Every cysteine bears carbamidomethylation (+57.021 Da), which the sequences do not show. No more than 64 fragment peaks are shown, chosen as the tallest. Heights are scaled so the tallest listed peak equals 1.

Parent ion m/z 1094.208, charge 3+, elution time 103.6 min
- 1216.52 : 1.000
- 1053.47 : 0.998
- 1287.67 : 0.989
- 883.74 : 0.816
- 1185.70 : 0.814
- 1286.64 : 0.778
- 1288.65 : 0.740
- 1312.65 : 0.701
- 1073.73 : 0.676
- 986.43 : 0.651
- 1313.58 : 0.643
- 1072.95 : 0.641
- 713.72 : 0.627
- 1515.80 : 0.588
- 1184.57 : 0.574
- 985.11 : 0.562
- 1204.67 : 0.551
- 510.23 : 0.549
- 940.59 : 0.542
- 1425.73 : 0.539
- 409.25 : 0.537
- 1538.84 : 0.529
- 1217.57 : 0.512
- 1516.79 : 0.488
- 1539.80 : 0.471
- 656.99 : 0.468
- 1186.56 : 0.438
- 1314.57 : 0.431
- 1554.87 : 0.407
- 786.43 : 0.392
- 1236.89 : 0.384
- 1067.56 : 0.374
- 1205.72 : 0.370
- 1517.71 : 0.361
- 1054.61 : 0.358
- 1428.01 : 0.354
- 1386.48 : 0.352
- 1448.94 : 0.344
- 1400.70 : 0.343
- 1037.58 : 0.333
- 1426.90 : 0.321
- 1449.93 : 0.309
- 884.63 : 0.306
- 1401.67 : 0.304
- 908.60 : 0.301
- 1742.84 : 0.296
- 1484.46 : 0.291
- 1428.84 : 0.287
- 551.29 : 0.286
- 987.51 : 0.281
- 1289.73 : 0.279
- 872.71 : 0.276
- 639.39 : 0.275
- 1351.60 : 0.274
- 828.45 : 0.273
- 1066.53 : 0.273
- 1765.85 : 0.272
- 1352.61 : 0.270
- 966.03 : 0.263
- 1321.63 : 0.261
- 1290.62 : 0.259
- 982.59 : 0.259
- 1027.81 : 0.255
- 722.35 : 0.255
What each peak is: y3 +PHR 409.25, y4 +T 510.23, y5 +E 639.39, y6 +M[+15.9949] 786.43, y8 +SL 986.43, y10 +DD 1216.52, y11 +A 1287.67, y12 +L 1400.70, y13 +D 1515.80, y15 +NL 1742.84, y17^2 +LL 985.11, y23^2 1351.60, y25^2 +GH 1448.94, y26^2 +A 1484.46, y27^3 +I 1027.81, b10 1053.47, b11 +M 1184.57, b12 +Q 1312.65, b13 +L 1425.73, b14 +L 1538.84, b16 +NL 1765.85, b16^2 883.74, b24^2 1321.63, b25^2 +E 1386.48, y9^2 or a6 551.29, b12^2 or y17^3 656.99, y8 13C 987.51, b10 13C 1054.61, y10 13C 1217.57, y11 13C 1288.65, b12 13C 1313.58, y12 13C 1401.67, b13 13C 1426.90, y13 13C 1516.79, b14 13C 1539.80
Top hit: SLIAGHMTEIMQLLNLDLADDSLM[+15.9949]ETPHR, 99%
Matched intensity: 60%; Bond coverage: 18 of 28; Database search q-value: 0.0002; Precursor neutral mass: 3279.602 Da; Order not fixed by the main ion series: S1-L2, G5-H6, M7-I10, N15-L16, S22-L23, P27-R29

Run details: Digestion of the proteins employed trypsin. These are CID spectra acquired on LTQ Orbitrap Elite. Fragments were measured at unit resolution, so match them within 0.5 m/z.